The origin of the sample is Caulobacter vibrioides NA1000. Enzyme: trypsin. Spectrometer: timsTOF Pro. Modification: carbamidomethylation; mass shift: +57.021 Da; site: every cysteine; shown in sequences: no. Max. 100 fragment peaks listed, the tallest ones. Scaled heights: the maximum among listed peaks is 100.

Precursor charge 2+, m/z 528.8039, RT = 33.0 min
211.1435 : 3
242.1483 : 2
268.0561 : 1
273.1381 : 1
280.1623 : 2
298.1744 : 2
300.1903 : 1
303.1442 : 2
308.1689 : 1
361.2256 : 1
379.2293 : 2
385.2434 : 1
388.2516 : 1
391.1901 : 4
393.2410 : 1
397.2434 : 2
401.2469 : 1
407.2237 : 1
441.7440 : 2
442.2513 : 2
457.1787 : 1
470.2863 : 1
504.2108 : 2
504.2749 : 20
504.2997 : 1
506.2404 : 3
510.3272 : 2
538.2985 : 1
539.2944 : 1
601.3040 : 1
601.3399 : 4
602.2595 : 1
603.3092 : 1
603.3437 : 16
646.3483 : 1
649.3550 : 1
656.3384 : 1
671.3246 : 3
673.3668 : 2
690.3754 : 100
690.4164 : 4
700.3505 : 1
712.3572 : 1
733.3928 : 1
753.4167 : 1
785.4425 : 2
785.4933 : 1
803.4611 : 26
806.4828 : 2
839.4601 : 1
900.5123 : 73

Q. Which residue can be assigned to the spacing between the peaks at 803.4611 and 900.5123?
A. Difference 97.0512, in line with proline (P) (residue mass 97.0528).

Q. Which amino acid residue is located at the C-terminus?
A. R, that is, arginine.

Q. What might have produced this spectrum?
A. GVPISVITDR, probability 0.99

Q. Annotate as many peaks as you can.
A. 211.1435 [internal-PI] | 280.1623 [internal-PIS-H2O] | 298.1744 [internal-PIS] | 300.1903 [internal-ISV] | 391.1901 [y3] | 397.2434 [internal-VPIS] | 504.2749 [y4] | 510.3272 [internal-PISVI] | 603.3437 [y5] | 690.3754 [y6] | 785.4425 [y7-H2O] | 803.4611 [y7] | 900.5123 [y8]